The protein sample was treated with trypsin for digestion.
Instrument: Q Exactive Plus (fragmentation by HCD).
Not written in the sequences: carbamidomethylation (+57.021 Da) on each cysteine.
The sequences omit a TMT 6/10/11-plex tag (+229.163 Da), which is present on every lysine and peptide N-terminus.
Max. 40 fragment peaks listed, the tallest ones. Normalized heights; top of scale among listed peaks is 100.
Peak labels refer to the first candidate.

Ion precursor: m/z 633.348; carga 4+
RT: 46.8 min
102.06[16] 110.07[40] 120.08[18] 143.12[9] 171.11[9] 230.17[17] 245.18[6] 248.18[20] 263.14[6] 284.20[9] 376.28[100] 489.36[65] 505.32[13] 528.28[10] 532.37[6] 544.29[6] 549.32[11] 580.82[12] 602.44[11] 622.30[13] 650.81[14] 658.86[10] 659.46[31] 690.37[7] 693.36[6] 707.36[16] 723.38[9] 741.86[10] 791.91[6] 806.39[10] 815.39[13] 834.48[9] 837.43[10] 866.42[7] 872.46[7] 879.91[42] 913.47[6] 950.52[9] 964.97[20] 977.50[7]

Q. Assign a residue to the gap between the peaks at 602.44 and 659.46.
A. Difference 57.02, in line with glycine (G) (residue mass 57.02).

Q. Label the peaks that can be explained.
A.
E immonium: 102.06
H immonium: 110.07
int. GL-CO: 143.12
int. GL: 171.11
tag ion: 230.17
y2++: 245.18
int. YV: 263.14
int. IGL: 284.20
y1: 376.28
y2: 489.36
b3: 549.32
y3: 602.44
b9++: 622.30
b10++: 650.81
y4: 659.46
b11++: 707.36
b12-H2O++: 741.86
b13-H2O++: 806.39
b13++: 815.39
b14++: 879.91
b16++: 964.97
b7: 977.50

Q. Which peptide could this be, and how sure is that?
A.
1) GYVPAEMHEGLSEEIGLIK - confident, 99%

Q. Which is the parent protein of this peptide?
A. DNA-directed RNA polymerase subunit alpha (rpoA, A0A6P1ZEJ3), residues 161 to 179.